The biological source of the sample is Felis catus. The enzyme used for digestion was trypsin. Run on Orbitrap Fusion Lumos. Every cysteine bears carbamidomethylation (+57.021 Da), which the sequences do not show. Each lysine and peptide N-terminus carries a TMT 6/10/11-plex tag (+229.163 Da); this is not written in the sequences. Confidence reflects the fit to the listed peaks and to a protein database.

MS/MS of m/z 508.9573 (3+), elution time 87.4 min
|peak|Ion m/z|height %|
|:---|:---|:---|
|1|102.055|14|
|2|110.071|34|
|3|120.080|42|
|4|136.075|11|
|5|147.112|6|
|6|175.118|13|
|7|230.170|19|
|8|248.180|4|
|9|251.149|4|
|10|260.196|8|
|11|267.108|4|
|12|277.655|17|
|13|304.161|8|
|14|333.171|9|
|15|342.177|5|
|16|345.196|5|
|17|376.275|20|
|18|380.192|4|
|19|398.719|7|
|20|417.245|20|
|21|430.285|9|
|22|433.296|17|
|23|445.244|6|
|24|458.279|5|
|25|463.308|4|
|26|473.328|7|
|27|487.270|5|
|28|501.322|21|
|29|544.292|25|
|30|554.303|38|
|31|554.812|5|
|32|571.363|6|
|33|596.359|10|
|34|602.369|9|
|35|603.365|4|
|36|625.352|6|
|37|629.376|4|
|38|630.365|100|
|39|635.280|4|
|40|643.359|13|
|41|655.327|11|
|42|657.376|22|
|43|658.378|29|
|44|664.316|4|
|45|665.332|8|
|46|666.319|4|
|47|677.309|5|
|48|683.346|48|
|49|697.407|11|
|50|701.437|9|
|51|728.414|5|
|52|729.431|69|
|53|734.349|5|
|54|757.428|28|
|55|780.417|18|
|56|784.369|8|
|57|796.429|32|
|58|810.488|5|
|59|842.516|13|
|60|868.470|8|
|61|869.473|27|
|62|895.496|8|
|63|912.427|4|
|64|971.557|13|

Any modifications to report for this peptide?
No.

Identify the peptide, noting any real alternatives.
VTAEVIEHLER - 0.99

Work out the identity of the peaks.
102.055: immonium E
110.071: immonium H
175.118: y1
230.170: tag ion
251.149: HL internal
267.108: EH internal
277.655: y4(2+)
304.161: y2
333.171: y5-H2O(2+)
342.177: y5(2+)
380.192: IEH internal
398.719: y6(2+)
417.245: y3
430.285: b2
473.328: a3
501.322: b3
554.303: y4
554.812: b8(2+)
602.369: a4
630.365: b4
665.332: y5-H2O
666.319: y5-NH3
683.346: y5
701.437: a5
729.431: b5
796.429: y6
842.516: b6
895.496: y7
971.557: b7